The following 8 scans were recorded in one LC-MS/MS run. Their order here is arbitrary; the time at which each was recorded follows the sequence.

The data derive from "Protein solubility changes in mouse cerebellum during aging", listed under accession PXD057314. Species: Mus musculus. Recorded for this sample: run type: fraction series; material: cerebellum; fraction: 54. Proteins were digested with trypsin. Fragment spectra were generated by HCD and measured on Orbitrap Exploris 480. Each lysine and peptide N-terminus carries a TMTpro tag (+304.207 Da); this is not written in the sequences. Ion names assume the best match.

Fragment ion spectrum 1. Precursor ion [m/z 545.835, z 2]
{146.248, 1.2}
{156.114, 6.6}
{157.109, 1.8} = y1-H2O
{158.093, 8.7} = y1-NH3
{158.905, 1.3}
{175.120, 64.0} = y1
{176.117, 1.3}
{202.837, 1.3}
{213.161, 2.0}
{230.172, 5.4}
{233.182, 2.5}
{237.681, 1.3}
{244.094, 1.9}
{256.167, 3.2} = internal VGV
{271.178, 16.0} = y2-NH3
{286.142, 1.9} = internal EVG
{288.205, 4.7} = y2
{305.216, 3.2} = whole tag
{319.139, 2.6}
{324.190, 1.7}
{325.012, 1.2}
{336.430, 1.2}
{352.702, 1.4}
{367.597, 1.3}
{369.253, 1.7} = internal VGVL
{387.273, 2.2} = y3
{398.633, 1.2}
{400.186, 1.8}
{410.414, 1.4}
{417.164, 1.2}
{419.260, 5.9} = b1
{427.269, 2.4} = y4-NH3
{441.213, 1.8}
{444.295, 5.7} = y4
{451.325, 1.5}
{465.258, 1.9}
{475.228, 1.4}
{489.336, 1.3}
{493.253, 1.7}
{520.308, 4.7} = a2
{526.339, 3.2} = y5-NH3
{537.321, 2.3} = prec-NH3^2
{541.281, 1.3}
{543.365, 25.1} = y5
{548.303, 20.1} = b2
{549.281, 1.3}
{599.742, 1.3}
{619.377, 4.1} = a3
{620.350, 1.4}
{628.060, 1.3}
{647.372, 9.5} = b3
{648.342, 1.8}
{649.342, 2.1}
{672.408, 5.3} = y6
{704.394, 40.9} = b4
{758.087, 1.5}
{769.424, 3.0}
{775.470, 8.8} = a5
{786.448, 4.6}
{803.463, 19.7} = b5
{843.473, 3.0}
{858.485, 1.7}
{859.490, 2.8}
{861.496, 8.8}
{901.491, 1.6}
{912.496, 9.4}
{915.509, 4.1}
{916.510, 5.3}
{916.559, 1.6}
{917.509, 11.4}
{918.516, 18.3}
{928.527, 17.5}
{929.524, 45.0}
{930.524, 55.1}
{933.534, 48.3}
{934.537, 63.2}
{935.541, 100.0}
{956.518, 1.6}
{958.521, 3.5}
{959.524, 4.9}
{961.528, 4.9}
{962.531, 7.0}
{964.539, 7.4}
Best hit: NEVGVLR
Confidence: very strong
Elution time: 45.8 minutes

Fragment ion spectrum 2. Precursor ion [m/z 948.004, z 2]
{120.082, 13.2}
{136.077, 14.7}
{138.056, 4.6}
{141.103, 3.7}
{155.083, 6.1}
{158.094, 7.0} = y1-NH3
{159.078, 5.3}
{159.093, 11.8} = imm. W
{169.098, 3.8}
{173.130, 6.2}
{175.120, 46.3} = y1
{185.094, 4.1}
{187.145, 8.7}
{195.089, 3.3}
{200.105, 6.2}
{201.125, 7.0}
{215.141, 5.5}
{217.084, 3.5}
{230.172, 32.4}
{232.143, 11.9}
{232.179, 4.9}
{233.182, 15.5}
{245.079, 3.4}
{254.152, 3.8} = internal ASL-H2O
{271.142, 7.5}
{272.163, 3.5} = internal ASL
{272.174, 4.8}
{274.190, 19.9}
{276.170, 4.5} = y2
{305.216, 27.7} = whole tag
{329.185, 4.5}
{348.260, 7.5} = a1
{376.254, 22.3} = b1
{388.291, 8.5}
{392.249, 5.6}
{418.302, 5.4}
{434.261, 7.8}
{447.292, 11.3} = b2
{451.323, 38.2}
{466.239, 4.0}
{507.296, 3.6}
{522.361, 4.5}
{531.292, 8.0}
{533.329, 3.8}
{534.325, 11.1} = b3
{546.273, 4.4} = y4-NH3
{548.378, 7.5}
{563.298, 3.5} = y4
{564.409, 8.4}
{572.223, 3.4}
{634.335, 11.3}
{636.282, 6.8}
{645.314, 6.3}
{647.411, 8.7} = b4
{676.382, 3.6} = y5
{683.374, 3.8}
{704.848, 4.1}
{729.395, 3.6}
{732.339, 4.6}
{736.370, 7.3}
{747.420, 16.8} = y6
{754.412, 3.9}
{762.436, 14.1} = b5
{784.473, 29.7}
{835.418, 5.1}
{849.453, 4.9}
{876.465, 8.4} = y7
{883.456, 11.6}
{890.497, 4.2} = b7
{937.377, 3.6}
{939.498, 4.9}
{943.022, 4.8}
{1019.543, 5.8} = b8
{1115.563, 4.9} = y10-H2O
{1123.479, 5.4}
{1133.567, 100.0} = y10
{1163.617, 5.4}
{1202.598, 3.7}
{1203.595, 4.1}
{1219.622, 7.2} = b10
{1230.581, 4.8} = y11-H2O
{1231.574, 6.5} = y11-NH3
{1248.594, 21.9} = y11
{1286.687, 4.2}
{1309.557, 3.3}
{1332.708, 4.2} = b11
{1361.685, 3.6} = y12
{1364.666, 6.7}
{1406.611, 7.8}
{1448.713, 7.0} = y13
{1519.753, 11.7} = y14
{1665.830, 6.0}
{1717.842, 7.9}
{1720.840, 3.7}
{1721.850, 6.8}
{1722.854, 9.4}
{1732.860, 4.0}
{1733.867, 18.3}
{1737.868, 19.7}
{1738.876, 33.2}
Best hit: AASLDGAEEALWTTR
Confidence: very strong
Probably co-isolated: SYQAEHGPDFPWSVGEDMSADGR, 3+, precursor 948.10. Ions: 232.143 [y2] | 636.282 [y6] | 683.374 [b3] | 754.412 [b4] | 883.456 [b5] | 937.377 [y9] | 1123.479 [y11] | 1309.557 [y12] | 1406.611 [y13]
Elution time: 90.5 minutes

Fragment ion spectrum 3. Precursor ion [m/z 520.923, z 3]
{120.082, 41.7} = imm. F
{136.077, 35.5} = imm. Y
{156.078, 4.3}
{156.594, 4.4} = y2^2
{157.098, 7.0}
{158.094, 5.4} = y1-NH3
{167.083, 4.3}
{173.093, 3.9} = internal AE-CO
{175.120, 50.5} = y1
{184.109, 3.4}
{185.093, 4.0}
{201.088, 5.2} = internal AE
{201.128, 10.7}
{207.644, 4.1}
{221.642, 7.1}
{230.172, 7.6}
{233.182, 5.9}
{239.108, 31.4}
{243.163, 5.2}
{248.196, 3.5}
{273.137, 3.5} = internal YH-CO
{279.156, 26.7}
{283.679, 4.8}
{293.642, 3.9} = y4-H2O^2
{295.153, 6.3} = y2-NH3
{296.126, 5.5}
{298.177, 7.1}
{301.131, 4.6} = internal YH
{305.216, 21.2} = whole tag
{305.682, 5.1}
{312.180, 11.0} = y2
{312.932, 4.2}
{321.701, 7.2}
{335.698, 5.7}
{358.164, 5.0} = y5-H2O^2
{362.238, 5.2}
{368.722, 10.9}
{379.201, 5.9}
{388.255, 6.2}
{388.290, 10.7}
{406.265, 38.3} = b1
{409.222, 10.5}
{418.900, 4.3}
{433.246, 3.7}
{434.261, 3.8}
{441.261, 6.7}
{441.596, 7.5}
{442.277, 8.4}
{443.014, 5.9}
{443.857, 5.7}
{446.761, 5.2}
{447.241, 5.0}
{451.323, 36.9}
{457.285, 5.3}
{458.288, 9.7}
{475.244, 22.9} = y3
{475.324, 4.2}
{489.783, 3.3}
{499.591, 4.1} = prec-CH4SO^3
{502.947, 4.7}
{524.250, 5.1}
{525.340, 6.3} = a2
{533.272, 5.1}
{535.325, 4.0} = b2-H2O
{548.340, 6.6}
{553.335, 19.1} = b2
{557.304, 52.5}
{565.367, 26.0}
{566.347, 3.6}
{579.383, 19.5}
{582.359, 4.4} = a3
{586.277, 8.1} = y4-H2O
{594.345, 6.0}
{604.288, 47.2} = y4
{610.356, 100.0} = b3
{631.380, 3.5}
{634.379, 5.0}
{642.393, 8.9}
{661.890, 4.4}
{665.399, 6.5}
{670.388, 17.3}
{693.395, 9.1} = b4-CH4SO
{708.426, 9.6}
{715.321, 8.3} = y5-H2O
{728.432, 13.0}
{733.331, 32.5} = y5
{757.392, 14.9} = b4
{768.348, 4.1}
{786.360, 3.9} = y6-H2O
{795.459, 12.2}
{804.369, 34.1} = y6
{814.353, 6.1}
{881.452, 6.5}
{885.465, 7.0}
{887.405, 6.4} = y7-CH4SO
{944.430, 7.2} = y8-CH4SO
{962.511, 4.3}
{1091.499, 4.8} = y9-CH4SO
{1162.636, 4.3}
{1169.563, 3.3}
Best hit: TFGM(ox)AEEYHR
Confidence: very strong
Elution time: 36.7 minutes

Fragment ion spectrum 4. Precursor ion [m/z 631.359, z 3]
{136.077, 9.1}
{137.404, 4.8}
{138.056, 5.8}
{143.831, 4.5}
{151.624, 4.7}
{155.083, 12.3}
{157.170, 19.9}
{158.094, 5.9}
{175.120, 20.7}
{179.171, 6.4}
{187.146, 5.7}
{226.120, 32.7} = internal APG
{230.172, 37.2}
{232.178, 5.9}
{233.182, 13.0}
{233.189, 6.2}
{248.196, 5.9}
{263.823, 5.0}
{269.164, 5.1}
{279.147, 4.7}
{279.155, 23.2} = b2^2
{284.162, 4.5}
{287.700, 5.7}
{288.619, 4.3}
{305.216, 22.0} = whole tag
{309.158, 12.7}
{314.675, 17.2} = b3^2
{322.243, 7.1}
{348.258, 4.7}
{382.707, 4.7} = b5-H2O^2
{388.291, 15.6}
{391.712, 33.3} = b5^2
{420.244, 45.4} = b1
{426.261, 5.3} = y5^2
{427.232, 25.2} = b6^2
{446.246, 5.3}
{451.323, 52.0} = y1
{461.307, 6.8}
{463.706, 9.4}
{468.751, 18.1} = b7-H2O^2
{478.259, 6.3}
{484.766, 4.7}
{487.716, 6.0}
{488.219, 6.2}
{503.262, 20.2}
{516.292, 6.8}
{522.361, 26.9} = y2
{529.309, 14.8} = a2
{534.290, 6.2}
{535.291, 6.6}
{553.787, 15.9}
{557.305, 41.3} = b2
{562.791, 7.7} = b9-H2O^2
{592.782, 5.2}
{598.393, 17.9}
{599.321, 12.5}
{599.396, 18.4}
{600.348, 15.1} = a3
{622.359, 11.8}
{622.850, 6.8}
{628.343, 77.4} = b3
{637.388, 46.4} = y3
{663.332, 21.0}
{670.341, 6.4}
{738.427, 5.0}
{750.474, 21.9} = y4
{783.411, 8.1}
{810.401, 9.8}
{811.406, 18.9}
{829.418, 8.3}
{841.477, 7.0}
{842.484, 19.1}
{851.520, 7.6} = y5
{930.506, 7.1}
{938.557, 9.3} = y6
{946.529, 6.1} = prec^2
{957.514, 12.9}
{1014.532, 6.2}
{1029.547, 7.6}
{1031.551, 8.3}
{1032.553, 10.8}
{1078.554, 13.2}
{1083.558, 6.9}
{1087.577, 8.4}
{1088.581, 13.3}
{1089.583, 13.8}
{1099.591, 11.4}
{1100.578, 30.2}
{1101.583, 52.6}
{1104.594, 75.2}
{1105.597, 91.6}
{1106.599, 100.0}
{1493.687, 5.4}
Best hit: DHAPGATSTLDAK
Confidence: very strong
Elution time: 47.5 minutes

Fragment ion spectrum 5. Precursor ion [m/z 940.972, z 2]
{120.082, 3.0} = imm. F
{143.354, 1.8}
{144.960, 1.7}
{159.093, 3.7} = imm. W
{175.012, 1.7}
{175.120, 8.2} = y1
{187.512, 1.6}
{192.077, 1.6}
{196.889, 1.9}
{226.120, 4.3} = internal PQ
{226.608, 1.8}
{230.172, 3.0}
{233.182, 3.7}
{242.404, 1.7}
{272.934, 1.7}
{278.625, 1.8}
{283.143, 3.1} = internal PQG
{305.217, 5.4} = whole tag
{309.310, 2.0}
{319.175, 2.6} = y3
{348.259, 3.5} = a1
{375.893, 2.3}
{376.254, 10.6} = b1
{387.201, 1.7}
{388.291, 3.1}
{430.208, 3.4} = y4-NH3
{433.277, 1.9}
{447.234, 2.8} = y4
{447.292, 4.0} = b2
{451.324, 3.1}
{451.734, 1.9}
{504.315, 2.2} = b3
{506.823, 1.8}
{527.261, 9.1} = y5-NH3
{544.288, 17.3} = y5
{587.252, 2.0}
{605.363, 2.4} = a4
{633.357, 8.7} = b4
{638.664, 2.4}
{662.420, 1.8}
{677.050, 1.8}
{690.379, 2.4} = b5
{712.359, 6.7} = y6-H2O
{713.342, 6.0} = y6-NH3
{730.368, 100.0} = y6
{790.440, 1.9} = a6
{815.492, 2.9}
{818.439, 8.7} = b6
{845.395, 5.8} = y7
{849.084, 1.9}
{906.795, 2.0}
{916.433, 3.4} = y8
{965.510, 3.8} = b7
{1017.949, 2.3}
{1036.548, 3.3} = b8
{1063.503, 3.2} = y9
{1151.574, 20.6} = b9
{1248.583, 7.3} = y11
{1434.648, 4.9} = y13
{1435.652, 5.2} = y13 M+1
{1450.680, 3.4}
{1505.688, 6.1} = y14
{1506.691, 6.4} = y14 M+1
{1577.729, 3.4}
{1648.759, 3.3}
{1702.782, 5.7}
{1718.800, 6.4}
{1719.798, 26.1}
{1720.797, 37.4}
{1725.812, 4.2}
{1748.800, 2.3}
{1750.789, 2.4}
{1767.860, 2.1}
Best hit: AAGEGQFADWPQGSR
Confidence: very strong
Elution time: 77.8 minutes

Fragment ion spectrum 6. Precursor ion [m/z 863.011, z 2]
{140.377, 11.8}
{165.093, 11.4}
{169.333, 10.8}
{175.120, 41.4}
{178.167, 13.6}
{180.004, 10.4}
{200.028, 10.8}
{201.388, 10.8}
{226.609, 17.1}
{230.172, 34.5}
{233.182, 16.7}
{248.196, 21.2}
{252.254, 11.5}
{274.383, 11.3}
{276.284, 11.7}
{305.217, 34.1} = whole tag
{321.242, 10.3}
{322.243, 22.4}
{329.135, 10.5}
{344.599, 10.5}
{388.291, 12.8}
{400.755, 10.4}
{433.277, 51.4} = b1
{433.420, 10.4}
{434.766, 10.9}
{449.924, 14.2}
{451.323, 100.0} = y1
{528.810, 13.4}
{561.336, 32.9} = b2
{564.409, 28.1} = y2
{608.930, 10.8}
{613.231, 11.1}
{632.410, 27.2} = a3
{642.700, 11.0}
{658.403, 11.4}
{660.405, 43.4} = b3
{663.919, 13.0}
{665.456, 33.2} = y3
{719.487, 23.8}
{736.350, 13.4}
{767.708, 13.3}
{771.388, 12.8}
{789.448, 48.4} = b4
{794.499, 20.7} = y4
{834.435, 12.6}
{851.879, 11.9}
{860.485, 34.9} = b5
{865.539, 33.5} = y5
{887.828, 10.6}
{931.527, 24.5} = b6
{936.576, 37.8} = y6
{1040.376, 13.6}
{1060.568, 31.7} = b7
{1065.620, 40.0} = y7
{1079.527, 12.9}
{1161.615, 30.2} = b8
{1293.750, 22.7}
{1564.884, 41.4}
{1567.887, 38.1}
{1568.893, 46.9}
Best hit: QQVEAAETIK
Confidence: very strong
Elution time: 66.8 minutes

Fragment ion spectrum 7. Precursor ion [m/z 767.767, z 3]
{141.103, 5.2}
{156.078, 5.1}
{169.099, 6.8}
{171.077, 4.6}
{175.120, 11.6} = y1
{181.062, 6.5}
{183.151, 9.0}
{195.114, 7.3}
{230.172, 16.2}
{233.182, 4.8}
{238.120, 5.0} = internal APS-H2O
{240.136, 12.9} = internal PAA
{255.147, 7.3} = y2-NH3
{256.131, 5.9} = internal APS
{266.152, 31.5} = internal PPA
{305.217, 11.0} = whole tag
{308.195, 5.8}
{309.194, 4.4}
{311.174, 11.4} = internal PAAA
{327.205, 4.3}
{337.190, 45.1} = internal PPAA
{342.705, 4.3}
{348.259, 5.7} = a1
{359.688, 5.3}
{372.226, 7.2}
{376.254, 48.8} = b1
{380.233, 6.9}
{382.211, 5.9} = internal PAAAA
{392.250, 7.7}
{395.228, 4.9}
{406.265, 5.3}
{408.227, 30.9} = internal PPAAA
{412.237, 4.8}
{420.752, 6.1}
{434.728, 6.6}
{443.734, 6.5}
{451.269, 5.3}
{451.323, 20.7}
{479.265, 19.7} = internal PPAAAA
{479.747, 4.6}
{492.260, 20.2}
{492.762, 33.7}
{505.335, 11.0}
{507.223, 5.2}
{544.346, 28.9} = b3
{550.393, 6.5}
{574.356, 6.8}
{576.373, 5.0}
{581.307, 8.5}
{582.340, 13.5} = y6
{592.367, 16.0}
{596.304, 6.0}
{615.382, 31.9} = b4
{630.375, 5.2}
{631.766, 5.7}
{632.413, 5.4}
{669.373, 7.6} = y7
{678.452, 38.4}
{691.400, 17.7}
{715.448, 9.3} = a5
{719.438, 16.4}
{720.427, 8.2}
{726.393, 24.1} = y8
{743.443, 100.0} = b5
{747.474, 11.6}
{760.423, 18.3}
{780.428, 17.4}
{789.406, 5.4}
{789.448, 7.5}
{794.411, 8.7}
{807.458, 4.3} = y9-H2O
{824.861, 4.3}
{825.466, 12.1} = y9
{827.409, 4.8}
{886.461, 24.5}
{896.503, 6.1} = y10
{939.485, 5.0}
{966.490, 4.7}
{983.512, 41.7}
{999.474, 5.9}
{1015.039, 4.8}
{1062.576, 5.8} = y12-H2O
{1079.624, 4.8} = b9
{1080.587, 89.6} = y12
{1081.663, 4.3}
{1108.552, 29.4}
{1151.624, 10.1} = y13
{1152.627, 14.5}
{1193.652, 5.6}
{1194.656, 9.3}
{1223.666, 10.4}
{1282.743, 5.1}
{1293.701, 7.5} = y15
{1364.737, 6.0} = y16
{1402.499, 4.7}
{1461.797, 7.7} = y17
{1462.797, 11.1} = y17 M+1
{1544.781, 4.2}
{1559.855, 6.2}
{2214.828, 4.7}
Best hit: APAAQPPAAAAPSAVGSPAAAPR
Confidence: very strong
Elution time: 72.8 minutes

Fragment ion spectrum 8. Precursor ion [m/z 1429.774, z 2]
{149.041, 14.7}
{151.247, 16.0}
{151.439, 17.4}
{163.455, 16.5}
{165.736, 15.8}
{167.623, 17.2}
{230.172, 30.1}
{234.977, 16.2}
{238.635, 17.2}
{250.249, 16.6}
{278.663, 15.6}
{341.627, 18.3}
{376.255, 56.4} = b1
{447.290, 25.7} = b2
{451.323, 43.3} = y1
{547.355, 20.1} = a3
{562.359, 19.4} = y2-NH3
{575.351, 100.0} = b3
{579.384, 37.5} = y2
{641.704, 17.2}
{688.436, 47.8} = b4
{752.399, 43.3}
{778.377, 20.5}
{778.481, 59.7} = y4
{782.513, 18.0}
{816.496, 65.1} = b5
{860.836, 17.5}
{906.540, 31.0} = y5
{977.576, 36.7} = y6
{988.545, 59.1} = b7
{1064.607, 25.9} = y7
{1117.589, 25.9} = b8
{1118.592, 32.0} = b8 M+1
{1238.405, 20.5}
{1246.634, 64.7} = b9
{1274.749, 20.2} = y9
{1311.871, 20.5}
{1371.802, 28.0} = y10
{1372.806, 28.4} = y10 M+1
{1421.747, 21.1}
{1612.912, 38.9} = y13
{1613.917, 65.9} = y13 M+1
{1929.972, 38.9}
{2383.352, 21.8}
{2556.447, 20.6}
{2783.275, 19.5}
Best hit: AAQLQGDEEPSGPPLSAQAQQK
Confidence: very strong
Elution time: 86.0 minutes